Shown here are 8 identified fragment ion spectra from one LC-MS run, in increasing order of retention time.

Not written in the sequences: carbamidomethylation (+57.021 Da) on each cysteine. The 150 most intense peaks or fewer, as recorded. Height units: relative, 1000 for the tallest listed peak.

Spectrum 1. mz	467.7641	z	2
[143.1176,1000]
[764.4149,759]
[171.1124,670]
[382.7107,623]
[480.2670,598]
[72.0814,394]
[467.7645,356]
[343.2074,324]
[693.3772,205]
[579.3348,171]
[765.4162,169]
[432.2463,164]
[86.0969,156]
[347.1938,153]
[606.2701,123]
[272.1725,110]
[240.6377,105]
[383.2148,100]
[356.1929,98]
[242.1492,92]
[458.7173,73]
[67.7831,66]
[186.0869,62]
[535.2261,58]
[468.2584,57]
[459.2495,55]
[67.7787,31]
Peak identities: 272.1725 y2 +PR, 343.2074 y3 +A, 480.2670 y4 +H, 240.6377 y4++, 579.3348 y5 +V, 693.3772 y6 +N, 347.1938 y6++, 764.4149 y7 +A, 382.7107 y7++, 432.2463 y8++ +V, 171.1124 b2 +AV, 242.1492 b3 +A, 356.1929 b4 +N, 143.1176 a2, 459.2495 precursor-NH3++, 467.7645 precursor++, 186.0869 int. AN, 72.0814 imm V, 383.2148 y7++ isotope, 765.4162 y7 isotope
Leading candidate: AVANVHAPR
Certainty: 0.99
Elemental formula: C40H67N15O11
Protein's organism: Pseudomonas putida

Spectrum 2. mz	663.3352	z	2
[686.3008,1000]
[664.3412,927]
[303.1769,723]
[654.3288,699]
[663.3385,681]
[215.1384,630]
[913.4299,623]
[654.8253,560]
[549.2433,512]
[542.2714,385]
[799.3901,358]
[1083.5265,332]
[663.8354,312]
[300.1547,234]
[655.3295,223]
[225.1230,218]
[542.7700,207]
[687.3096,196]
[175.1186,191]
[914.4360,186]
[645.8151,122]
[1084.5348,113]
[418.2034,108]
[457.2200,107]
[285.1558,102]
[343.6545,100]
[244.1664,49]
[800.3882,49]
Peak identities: 175.1186 y1 +R, 303.1769 y3 +GA, 418.2034 y4 +D, 549.2433 y5 +M, 686.3008 y6 +H, 343.6545 y6++, 799.3901 y7 +L, 913.4299 y8 +N, 457.2200 y8++, 1083.5265 y10 +GL, 542.2714 y10++, 300.1547 b3 +ELG, 225.1230 b2-H2O, 215.1384 a2, 654.3288 precursor-H2O++, 663.3385 precursor++, 285.1558 int. GLN, 542.7700 y10++ isotope, 654.8253 precursor-H2O++ isotope, 655.3295 precursor-H2O++ 2nd isotope, 663.8354 precursor++ isotope, 687.3096 y6 isotope, 800.3882 y7 isotope, 914.4360 y8 isotope, 1084.5348 y10 isotope
Leading candidate: ELGLNLHMDGAR
Certainty: 0.99
Elemental formula: C55H92N18O18S
Protein's organism: Pseudomonas putida

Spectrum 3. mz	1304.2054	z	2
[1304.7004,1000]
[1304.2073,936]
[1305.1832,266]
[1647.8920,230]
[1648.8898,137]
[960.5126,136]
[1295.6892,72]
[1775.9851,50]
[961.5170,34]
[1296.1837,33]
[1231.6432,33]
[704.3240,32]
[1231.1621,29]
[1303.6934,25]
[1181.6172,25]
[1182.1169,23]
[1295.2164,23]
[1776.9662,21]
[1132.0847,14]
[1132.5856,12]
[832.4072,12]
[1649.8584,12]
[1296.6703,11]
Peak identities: 1295.6892 y12, 1647.8920 y16, 1775.9851 y17 +K, 704.3240 b6, 960.5126 b8 +KK, 1132.0847 b21++, 1181.6172 b22++ +V, 1231.1621 b23++ +V, 1304.2073 precursor++, 961.5170 b8 isotope, 1132.5856 b21++ isotope, 1182.1169 b22++ isotope, 1304.7004 precursor++ isotope, 1648.8898 y16 isotope
Leading candidate: FLEENAKKPGVVTTASGLQYEVVK
Certainty: 0.90
Elemental formula: C118H191N29O37
Protein's organism: Pseudomonas putida

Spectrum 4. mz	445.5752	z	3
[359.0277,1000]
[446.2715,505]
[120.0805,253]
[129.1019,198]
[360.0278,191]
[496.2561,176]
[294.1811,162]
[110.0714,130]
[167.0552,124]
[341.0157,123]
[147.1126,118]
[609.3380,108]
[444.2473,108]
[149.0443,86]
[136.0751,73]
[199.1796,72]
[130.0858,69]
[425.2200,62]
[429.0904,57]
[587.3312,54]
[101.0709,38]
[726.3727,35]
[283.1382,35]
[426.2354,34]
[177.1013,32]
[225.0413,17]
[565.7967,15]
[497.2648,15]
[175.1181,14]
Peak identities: 147.1126 y1 +K, 294.1811 y2 +F, 425.2200 y3 +M, 496.2561 y4 +A, 609.3380 y5 +L, 726.3727 b7, 129.1019 y1-H2O, 130.0858 y1-NH3, 426.2354 b4-H2O, 283.1382 int. PGQ, 101.0709 imm Q, 120.0805 imm F
Leading candidate: DKLSPGQLAMFK
Certainty: 0.90
Elemental formula: C60H99N15O17S
Protein's organism: Pseudomonas putida

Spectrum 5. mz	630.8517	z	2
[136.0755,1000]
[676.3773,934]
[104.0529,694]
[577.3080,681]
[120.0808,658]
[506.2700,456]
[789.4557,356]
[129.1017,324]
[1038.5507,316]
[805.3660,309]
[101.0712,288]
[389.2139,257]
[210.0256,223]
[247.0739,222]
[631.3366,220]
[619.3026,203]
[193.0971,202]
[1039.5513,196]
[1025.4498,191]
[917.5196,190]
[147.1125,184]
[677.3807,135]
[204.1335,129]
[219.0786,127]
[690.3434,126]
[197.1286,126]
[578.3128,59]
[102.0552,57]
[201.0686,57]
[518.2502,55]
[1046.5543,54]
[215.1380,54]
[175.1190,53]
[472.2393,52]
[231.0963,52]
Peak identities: 175.1190 y1 +R, 506.2700 y4 +PFS, 577.3080 y5 +A, 676.3773 y6 +V, 789.4557 y7 +L, 917.5196 y8 +Q, 1046.5543 y9 +E, 215.1380 b2 +LT, 472.2393 b4 +EQ, 197.1286 b2-H2O, 231.0963 int. TE, 101.0712 imm Q, 102.0552 imm E, 120.0808 imm F, 578.3128 y5 isotope, 677.3807 y6 isotope
Leading candidate: LTEQLVAPFSR
Certainty: 0.99
Elemental formula: C57H93N15O17
Protein's organism: Pseudomonas putida

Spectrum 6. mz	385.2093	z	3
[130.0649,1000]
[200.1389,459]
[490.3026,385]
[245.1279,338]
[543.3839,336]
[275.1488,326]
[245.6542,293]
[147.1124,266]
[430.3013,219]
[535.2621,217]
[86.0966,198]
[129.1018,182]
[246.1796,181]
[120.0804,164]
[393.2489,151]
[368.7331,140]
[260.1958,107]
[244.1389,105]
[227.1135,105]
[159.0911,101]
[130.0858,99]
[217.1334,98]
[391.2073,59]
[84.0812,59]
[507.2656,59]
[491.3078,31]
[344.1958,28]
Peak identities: 147.1124 y1 +K, 246.1796 y2 +V, 393.2489 y3 +F, 490.3026 y4 +P, 245.6542 y4++, 244.1389 b2 +SR, 391.2073 b3 +F, 129.1018 y1-H2O, 130.0858 y1-NH3, 227.1135 b2-NH3, 344.1958 int. PFV, 84.0812 imm K-NH3, 120.0804 imm F, 159.0911 imm W, 491.3078 y4 isotope
Leading candidate: SRFWSPFVK
Certainty: 0.99
Elemental formula: C57H80N14O12
Protein's organism: Pseudomonas putida

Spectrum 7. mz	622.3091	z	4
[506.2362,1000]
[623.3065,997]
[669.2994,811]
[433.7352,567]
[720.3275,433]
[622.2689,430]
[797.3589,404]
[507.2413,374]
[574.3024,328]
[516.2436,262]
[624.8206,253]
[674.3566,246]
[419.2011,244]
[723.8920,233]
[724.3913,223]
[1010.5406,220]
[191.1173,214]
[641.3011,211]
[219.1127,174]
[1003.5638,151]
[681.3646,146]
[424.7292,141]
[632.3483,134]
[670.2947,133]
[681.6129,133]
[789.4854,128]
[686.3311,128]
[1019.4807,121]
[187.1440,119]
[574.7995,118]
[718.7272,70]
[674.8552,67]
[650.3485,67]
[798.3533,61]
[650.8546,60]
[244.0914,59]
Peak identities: 1010.5406 y9, 574.3024 y10++ +H, 624.8206 y11++ +T, 674.3566 y12++ +V, 723.8920 y13++ +V, 419.2011 b3 +RFD, 506.2362 b4 +S, 669.2994 b5 +Y, 797.3589 b6 +Q, 641.3011 a5, 244.0914 int. NE, 507.2413 b4 isotope, 574.7995 y10++ isotope, 674.8552 y12++ isotope, 724.3913 y13++ isotope
Leading candidate: RFDSYQNEVVTHFNSTAMLVK
Certainty: 0.90
Elemental formula: C110H168N30O34S
Protein's organism: Pseudomonas putida

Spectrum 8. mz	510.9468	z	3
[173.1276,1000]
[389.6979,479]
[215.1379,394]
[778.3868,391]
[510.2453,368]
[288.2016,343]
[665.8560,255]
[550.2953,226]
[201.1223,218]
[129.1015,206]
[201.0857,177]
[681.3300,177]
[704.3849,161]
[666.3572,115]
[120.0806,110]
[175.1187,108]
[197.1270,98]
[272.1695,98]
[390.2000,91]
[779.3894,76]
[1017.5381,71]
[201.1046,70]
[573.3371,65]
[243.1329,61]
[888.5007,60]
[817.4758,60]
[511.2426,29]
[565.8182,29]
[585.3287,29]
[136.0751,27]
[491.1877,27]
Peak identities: 573.3371 y5, 704.3849 y6 +M, 817.4758 y7 +L, 888.5007 y8 +A, 1017.5381 y9 +E, 565.8182 y10++ +I, 665.8560 y12++ +AE, 201.1223 b2 +TV, 129.1015 y1-H2O, 173.1276 a2, 666.3572 y12++ isotope
Leading candidate: TVAEIEALMQAARK
Certainty: 0.99
Elemental formula: C65H115N19O21S
Protein's organism: Pseudomonas putida

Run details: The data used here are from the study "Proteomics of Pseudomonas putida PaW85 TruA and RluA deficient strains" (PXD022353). Origin (species): Pseudomonas putida KT2440. Sample conditions: strain: PaW85 (KT2440 isogenic); material: whole cells; genotype: rluA deletion; medium: M9 glucose + casamino acids; time: mid-log phase. The peptides result from digestion with trypsin. These spectra were measured on LTQ Orbitrap XL.